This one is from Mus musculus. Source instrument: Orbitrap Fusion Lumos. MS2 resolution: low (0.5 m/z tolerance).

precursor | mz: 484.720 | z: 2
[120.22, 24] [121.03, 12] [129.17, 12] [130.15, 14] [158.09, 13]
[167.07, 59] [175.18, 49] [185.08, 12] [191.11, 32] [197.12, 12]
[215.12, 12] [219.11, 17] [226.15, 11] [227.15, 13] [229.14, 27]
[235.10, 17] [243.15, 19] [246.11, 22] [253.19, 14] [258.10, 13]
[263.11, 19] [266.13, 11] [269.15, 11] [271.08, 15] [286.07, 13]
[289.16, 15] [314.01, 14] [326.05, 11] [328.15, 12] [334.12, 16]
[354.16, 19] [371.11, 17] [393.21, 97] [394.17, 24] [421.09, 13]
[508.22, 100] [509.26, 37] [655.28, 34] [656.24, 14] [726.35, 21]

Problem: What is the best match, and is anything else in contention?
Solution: [Ammonia-loss]-QMAFDFAR
Confidence in the match: 99%

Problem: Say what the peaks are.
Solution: y1-NH3+ (158.09), y1+ (175.18), a2+ (215.12), y2-NH3+ (229.14), b2+ (243.15), y2+ (246.11), a3+ (286.07), b3+ (314.01), y5++ (328.15), y3+ (393.21), y3+ iso1 (394.17), y4+ (508.22), y4+ iso1 (509.26), y5+ (655.28), y5+ iso1 (656.24), y6+ (726.35)

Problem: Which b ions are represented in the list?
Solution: b2 and b3.

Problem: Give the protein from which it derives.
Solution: Clathrin coat assembly protein AP180 (Snap91, Q61548), residues 140 to 147.

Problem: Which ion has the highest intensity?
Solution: The m/z 508.22 peak is y4+, meaning the last 4 residues (DFAR), charge 1+.